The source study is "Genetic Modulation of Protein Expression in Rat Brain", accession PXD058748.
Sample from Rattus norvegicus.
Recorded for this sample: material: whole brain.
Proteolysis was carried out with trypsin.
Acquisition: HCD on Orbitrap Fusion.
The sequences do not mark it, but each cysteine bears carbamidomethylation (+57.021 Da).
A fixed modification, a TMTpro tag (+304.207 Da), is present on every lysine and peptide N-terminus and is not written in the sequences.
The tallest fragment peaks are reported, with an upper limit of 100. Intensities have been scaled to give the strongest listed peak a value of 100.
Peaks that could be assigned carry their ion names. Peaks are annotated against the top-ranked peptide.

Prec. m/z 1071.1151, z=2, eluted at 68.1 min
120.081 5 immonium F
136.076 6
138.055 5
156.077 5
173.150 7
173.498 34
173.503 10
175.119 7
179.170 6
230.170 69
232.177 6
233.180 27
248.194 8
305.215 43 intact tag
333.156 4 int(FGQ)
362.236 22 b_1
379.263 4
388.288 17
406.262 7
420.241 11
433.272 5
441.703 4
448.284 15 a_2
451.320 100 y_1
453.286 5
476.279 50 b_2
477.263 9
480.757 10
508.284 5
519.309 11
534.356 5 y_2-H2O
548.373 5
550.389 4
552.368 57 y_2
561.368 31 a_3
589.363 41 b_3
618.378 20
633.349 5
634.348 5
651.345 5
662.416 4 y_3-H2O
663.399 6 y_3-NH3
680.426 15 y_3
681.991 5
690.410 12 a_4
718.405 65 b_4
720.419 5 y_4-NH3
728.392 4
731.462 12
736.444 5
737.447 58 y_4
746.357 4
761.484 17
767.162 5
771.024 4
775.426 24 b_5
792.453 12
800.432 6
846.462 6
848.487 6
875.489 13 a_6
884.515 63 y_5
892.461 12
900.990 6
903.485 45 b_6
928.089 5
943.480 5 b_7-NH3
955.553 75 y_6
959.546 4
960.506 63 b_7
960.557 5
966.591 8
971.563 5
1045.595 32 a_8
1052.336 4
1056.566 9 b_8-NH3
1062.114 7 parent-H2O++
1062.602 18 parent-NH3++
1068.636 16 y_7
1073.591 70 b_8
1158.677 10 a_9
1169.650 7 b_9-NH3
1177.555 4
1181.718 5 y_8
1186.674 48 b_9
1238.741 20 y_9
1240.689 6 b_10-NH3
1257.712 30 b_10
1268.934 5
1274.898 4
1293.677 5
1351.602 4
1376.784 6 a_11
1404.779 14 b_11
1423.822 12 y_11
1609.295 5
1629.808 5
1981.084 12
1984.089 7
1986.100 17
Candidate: GNLEGQGLIAFGQTK
Probability: 99%
Modifications: only the fixed ones
Mass error: +0.9 ppm
Explained intensity: 68%
Backbone bonds with an ion: 14 of 14
Protein: Solute carrier family 25 member 44 (Slc25a44, A6J675)
Taxon: Rattus norvegicus
Observed mass: 2140.216 Da